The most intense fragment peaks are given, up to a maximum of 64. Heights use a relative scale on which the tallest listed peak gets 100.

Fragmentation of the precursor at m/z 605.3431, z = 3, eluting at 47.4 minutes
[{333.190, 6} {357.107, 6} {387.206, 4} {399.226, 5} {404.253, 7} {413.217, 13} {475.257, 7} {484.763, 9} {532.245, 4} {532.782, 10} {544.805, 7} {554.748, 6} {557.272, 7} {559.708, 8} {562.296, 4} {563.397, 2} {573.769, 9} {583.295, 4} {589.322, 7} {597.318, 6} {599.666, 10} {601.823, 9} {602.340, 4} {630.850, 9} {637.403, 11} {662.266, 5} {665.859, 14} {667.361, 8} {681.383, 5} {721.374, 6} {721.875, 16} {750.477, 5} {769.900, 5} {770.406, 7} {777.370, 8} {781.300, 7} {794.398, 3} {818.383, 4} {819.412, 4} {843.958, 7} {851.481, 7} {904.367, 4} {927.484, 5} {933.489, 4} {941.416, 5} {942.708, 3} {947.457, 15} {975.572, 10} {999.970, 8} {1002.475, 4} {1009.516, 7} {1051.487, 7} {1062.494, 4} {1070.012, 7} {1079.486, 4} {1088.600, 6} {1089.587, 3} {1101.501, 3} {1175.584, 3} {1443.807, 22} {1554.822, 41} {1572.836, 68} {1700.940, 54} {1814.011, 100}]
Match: IKEIQNNSHLTYLLK
Conf.: 99%
Chemical formula: C82H136N22O24
Calculated monoisotopic mass: 1813.0098 Da
Precursor error: -1.3 ppm
Cleavages seen: 11 of 14
From protein: Uncharacterized protein (Fjoh_3605, A5FDV1)
Residues: 355-369
Order not fixed by the main ion series: N7-S8, T11-Y12, L14-K15
Matched peaks: 532.782: b(9)²⁺ | 544.805: y(9)²⁺ | 589.322: b(10)²⁺ | 599.666: precursor-NH3³⁺ | 601.823: y(10)²⁺ | 630.850: b(11)-H2O²⁺ | 637.403: y(5) | 665.859: y(11)²⁺ | 721.374: b(12)²⁺ | 750.477: y(6) | 927.484: b(8) | 1088.600: y(9) | 1443.807: y(12) | 1554.822: b(13) | 1572.836: y(13) | 1700.940: y(14) | 1814.011: precursor

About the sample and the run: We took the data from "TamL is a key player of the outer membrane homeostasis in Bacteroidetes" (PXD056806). Material from Flavobacterium johnsoniae was analysed. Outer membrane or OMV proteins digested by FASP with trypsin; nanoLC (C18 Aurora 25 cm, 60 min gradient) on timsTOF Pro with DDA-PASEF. Recorded for this sample: medium: CYE medium. Protein cleavage by trypsin. Instrument used: timsTOF Pro.